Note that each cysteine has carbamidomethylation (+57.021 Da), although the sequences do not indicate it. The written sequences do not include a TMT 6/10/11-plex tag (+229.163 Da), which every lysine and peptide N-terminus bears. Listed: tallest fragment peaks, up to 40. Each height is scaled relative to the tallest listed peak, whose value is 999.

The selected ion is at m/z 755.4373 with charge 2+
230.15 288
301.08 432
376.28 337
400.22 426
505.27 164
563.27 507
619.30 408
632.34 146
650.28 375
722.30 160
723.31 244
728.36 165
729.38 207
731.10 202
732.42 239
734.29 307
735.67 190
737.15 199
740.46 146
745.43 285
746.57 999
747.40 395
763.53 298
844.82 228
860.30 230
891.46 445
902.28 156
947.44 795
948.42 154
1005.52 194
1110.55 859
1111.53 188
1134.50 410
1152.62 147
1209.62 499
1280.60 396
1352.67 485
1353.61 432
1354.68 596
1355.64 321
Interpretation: AVYSIQNEK
Est. probability: 0.99
Error: -0.3 ppm
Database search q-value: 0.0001
Source protein: Phospholipid scramblase 4 (PLSCR4, Q9NRQ2)
Location: 231-239
Taxon: Homo sapiens
Precursor neutral mass: 1508.860 Da
Stretches of unproven order: none
Identified fragments: 301.08 [b1]; 376.28 [y1]; 400.22 [b2]; 505.27 [y2]; 563.27 [b3]; 619.30 [y3]; 632.34 [b4-18]; 650.28 [b4]; 729.38 [y4-18]; 745.43 [b5-18]; 746.57 [precursor-18^2+]; 747.40 [y4]; 763.53 [b5]; 860.30 [y5]; 891.46 [b6]; 947.44 [y6]; 948.42 [y6 isotope]; 1005.52 [b7]; 1110.55 [y7]; 1111.53 [y7 isotope]; 1134.50 [b8]; 1209.62 [y8]

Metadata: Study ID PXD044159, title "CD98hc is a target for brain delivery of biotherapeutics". Sample: Homo sapiens. The peptides result from digestion with trypsin. Precursors were fragmented using CID; instrument: Orbitrap Fusion. Fragment tolerance: 0.5 m/z.